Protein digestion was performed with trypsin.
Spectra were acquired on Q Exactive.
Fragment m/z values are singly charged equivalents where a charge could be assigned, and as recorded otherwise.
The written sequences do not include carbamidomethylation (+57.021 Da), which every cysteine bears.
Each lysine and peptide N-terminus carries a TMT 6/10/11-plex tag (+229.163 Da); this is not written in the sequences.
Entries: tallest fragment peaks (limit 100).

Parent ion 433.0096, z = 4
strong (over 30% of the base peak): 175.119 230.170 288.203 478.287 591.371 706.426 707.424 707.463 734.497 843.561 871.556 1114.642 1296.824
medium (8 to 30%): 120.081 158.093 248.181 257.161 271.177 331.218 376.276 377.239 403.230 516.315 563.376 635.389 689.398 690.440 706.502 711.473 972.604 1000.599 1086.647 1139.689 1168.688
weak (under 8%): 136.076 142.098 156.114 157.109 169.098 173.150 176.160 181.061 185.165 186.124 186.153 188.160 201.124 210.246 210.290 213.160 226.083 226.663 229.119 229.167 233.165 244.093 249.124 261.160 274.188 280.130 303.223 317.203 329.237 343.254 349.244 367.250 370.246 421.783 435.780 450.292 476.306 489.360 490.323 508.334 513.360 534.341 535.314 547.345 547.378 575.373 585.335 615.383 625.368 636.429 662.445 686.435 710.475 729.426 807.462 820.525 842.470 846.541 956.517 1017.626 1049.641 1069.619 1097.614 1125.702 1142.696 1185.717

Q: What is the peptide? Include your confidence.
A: FKHENVIDIR - confident, 99%

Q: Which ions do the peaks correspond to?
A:
120.081: F immonium
157.109: y1-H2O
158.093: y1-NH3
175.119: y1
185.165: int VI-CO
201.124: int ID-CO
213.160: int VI
226.083: int EN-H2O
229.119: int ID
230.170: tag ion
244.093: int EN
271.177: y2-NH3
288.203: y2
349.244: a1
377.239: b1
403.230: y3
516.315: y4
615.383: y5
706.502: a2
729.426: y6
734.497: b2
843.561: a3
871.556: b3
972.604: a4
1000.599: b4
1086.647: a5
1097.614: b5-NH3
1114.642: b5